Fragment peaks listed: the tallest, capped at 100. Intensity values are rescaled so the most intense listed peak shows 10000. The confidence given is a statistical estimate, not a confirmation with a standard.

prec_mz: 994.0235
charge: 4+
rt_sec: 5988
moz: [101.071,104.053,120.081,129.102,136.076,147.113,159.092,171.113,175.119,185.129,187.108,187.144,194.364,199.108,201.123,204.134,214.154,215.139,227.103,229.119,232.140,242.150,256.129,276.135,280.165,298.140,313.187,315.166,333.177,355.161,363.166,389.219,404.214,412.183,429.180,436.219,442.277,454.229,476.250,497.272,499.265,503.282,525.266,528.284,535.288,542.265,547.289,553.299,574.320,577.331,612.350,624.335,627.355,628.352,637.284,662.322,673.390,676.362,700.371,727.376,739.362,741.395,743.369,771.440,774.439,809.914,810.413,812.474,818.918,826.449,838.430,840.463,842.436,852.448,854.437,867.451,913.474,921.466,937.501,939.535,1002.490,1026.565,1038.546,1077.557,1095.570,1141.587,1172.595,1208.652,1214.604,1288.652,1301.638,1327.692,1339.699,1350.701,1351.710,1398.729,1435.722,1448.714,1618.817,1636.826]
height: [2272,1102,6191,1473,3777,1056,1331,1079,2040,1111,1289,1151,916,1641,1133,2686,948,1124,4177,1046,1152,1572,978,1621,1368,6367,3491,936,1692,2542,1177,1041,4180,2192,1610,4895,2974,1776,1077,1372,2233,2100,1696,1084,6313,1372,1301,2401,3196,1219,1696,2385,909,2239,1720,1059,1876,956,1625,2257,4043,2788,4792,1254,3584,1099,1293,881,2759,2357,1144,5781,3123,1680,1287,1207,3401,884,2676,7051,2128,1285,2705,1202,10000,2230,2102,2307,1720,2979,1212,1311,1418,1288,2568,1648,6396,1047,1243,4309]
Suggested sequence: IAQWLEVVPEQGIVDLSFQLAPEAMLGTYTVAVAEGK (prob. 99%)
Monoisotopic mass: 3972.0594 Da | Precursor error: +1.4 ppm | Share of listed intensity explained: 59% | Bond coverage: 23 of 36
Marked peaks: 101.071 imm. Q | 104.053 imm. M | 120.081 imm. F | 129.102 y1-H2O | 136.076 imm. Y | 147.113 y1 | 159.092 imm. W | 171.113 internal GI | 185.129 b2 | 187.108 y2-NH3 | 199.108 internal PE-CO | 201.123 internal LS | 204.134 y2 | 214.154 internal QL-CO | 227.103 internal PE | 229.119 internal EV | 242.150 internal QL | 276.135 internal FQ | 298.140 internal APE | 313.187 b3 | 315.166 y3-H2O | 333.177 y3 | 355.161 internal PEQ | 363.166 internal SFQ | 389.219 internal FQL | 404.214 y4 | 412.183 internal PEQG | 429.180 internal PEAM | 454.229 internal VPEQ | 476.250 internal LSFQ | 499.265 b4 | 503.282 y5 | 525.266 internal PEQGI | 528.284 internal WLEV | 542.265 internal PEAML | 574.320 y6 | 612.350 b5 | 624.335 internal PEQGIV | 673.390 y7 | 741.395 b6 | 774.439 y8 | 809.914 y16-H2O++ | 810.413 y16-H2O++ iso1 | 818.918 y16++ | 840.463 b7 | 854.437 y17++ | 937.501 y9 | 939.535 b8 | 1038.546 y10 | 1077.557 y11-H2O | 1095.570 y11 | 1208.652 y12 | 1339.699 y13 | 1350.701 b12 | 1618.817 y16-H2O | 1636.826 y16

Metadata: Sample: Homo sapiens. The proteins were cleaved with trypsin. How were the ions fragmented? By HCD.